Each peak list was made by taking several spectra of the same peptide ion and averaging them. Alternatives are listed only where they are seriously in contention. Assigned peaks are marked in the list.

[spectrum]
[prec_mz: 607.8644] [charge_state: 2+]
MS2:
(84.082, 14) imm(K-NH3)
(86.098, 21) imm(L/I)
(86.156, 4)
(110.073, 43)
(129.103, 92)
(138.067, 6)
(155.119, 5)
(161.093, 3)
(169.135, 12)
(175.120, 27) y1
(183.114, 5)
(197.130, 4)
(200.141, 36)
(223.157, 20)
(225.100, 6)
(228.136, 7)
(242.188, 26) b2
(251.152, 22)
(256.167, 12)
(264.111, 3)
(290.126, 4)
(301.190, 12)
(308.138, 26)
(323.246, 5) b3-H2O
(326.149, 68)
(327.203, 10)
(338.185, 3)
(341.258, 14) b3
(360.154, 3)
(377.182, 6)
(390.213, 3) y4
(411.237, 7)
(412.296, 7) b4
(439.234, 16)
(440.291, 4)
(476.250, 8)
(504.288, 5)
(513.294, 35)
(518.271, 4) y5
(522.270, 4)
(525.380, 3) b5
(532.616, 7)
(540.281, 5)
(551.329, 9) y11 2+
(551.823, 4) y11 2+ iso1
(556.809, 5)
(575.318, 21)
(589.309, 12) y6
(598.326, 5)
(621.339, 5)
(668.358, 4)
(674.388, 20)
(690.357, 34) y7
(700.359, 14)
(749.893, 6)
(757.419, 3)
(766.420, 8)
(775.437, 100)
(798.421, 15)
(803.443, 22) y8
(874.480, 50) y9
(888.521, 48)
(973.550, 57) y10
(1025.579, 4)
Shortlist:
1. LKVAITAQSGAR (confidence 99%)
Mods: none | Formula: C52H95N17O16 | Calculated monoisotopic mass: 1213.7143 Da | Intensity explained: 29% | Protein: DNA-binding transcriptional dual regulator ModE (modE, P0A9G8) | Location: 158-169

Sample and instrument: The sample analysed here came from Escherichia coli. Fragmentation was done with HCD.